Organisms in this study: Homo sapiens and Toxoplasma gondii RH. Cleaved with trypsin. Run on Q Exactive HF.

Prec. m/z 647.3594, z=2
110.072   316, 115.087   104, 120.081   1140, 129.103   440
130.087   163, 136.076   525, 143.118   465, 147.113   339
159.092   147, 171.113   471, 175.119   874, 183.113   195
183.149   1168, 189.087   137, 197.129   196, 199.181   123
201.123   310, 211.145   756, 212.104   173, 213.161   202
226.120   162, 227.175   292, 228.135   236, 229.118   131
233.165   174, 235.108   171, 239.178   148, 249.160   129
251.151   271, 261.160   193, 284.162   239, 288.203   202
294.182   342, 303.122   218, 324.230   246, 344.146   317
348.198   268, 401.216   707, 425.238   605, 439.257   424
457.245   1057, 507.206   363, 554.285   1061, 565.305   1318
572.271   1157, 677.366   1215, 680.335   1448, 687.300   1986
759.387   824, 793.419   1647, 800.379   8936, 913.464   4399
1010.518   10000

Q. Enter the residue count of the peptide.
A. Its length is 11 residues.

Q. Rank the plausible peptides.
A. {"GLLPILDDYFK": 0.99}

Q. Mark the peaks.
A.
y8: 1010.518
y6: 800.379
y7: 913.464
y5: 687.300
LP-28 internal: 183.149
y4: 572.271
F immonium: 120.081
PILDD internal: 554.285
y3: 457.245
LP internal: 211.145
Y immonium: 136.076
b2: 171.113
a2: 143.118
y1-18: 129.103
PILD internal: 439.257
LDDY internal: 507.206
y2: 294.182
y1: 147.113
y5^2+: 344.146
LD-28 internal: 201.123
LL internal: 227.175
LLP internal: 324.230
y1-17: 130.087
LD internal: 229.118
LL-28 internal: 199.181

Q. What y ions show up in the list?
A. y1, y2, y3, y4, y5, y6, y7 and y8.